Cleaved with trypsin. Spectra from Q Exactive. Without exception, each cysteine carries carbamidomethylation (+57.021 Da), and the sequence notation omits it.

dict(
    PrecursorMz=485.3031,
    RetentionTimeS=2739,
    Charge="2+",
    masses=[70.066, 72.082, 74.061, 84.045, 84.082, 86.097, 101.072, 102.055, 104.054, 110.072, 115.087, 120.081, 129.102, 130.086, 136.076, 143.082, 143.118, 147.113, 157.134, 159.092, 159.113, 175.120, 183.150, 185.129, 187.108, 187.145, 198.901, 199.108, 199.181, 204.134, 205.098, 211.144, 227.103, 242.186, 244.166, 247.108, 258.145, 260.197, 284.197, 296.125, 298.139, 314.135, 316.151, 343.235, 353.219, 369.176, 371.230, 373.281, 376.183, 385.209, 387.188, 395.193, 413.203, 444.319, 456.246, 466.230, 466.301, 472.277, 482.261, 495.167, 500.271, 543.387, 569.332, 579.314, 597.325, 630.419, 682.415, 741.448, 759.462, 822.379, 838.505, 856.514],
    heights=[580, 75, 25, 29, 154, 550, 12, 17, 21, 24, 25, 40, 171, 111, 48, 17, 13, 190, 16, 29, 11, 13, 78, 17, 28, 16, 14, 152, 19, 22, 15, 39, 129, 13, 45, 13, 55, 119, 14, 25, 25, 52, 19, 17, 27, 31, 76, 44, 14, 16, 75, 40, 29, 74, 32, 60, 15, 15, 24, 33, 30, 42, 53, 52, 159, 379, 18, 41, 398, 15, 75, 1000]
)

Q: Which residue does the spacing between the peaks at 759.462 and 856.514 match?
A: With a residue mass of 97.053, proline (P) matches the gap of 97.052.

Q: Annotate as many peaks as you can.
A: 147.113 (y1 +K) | 260.197 (y2 +L) | 373.281 (y3 +I) | 444.319 (y4 +A) | 543.387 (y5 +V) | 630.419 (y6 +S) | 759.462 (y7 +E) | 856.514 (y8 +P) | 211.144 (b2 +LP) | 597.325 (b6) | 129.102 (y1-H2O) | 130.086 (y1-NH3) | 242.186 (y2-H2O) | 741.448 (y7-H2O) | 371.230 (y7-H2O++) | 838.505 (y8-H2O) | 579.314 (b6-H2O) | 183.150 (a2) | 569.332 (a6) | 157.134 (int. AI-CO) | 159.113 (int. SV-CO) | 185.129 (int. AI) | 187.108 (int. SV) | 199.108 (int. PE-CO) | 227.103 (int. PE) | 258.145 (int. SVA) | 284.197 (int. VAI) | 296.125 (int. PES-H2O) | 298.139 (int. ESV-H2O) | 314.135 (int. PES) | 316.151 (int. ESV) | 387.188 (int. ESVA) | 413.203 (int. PESV) | 70.066 (immonium P) | 72.082 (immonium V) | 84.045 (immonium E-H2O) | 84.082 (immonium K-NH3) | 86.097 (immonium L/I) | 102.055 (immonium E)

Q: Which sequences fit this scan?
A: LPESVAILK (prob. 99%)

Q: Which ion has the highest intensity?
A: The identity of the m/z 856.514 peak is y8: the last 8 residues (PESVAILK), charge 1+.